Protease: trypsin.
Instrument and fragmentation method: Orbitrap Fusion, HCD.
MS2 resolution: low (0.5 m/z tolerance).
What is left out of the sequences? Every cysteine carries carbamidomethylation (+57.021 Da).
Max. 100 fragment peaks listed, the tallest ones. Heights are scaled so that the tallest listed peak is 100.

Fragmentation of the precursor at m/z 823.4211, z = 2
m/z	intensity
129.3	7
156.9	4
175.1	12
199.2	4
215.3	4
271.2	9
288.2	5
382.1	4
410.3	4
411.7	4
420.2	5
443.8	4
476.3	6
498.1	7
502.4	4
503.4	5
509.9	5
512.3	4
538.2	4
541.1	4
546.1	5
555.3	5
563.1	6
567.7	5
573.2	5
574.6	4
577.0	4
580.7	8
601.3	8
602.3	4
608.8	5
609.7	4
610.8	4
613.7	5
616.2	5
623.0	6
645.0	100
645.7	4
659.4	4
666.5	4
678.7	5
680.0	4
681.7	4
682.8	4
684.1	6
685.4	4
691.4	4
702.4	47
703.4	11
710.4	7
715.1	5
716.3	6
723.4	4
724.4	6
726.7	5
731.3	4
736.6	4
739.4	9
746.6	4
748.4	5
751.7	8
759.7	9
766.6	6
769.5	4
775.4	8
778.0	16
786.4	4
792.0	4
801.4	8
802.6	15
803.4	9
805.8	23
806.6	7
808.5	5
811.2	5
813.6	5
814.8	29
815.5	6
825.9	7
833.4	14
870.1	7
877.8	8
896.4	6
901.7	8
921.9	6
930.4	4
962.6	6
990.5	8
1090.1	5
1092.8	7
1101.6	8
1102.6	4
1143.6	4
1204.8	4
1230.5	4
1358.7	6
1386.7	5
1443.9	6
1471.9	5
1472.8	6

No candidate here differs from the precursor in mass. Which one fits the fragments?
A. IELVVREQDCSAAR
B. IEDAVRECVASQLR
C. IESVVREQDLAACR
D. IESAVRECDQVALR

B fits best.

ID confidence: 99%
Ion assignments:
mz,ion
175.1,y1
288.2,y2
503.4,y4
833.4,y7
962.6,y8
645.0,y11²⁺
702.4,y12²⁺
813.6,b7
1143.6,b10
1230.5,b11
1358.7,b12
1471.9,b13
271.2,y2-NH3
1101.6,y9-NH3
1386.7,y12-NH3
814.8,p-H2O²⁺
1102.6,y9-NH3 M+1